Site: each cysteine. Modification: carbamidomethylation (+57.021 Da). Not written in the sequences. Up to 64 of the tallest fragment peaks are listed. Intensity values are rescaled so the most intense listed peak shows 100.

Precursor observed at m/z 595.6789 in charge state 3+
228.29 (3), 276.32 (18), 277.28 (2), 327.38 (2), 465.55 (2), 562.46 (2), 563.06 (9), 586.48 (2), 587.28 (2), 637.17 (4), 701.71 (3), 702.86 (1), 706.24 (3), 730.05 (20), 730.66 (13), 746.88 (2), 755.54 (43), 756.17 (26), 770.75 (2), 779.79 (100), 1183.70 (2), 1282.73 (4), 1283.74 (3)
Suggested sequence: VKVGETIEIVGIRDTR, 0.99
Formula: C77H137N23O25; Precursor mass error: -0.4 ppm; Matched intensity: 76%; Backbone bonds with an ion: 6 of 15; Source protein: Elongation factor Tu (tuf, B1XI63); Measured neutral mass: 1784.015 Da
Peak identities:
- b2, 228.29
- y2, 276.32
- b3, 327.38
- y15³⁺, 563.06
- y11²⁺, 637.17
- y12²⁺, 701.71
- y13²⁺, 730.05
- b14²⁺, 755.54
- y14²⁺, 779.79

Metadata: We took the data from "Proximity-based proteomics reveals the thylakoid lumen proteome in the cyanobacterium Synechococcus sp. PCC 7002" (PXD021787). Species in the dataset: Synechococcus sp. and Picosynechococcus sp. PCC 7002. Recorded for this sample: strain: PCC 7002; material: cells; medium: A+ medium, 37 °C, continuous light; treatment: biotin-phenol 2.5 mM 30 min then H2O2 10 mM 1 min (APEX2 labelling); extract: streptavidin enrichment of biotinylated proteins, on-bead trypsin digest. Digested with trypsin. Spectra from Q Exactive HF-X. Fragment masses are of low resolution, good to about 0.5 m/z.